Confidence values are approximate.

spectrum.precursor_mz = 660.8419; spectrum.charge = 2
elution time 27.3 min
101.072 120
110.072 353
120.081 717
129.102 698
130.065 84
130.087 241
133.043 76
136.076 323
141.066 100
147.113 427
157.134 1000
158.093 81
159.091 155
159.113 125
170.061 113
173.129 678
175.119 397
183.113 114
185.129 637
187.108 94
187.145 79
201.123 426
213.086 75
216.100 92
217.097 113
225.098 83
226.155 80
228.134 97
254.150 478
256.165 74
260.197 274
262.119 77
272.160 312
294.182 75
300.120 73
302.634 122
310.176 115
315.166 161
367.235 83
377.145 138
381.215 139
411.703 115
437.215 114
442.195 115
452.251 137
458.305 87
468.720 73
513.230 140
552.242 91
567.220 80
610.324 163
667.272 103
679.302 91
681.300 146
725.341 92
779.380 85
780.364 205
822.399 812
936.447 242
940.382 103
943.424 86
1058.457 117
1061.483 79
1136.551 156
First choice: AISLNPDSAAAYK (prob. 0.99)
Modified residues: none; Molecular formula: C58H93N15O20; Precursor error: -2.2 ppm; Matched intensity: 62%; Bonds covered: 10 of 12; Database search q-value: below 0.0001; Protein match: Mitochondrial import receptor subunit tom34 (EmuJ_000887500, A0A068Y8X6); Location: 170-182; Protein's organism: Echinococcus multilocularis; Measured neutral mass: 1319.669 Da; Stretches of unproven order: A1-I2, S8-A9
Ion assignments:
147.113: y1
310.176: y2
381.215: y3
452.251: y4
610.324: y6
725.341: y7
822.399: y8
411.703: y8++
936.447: y9
468.720: y9++
1136.551: y11
185.129: b2
272.160: b3
129.102: y1-H2O
130.087: y1-NH3
254.150: b3-H2O
367.235: b4-H2O
157.134: a2
173.129: internal IS-CO
183.113: internal IS-H2O
201.123: internal IS
213.086: internal PD
228.134: internal LN
300.120: internal PDS
315.166: internal SLN
442.195: internal PDSAA
513.230: internal PDSAAA
136.076: imm(Y)

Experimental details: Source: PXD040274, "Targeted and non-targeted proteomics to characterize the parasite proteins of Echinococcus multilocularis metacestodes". Sample: Echinococcus multilocularis. The sample: material: metacestode vesicle tissue; method: nanoLC C18, Q Exactive, data-dependent label-free. Protein cleavage by trypsin. Fragmentation used: HCD.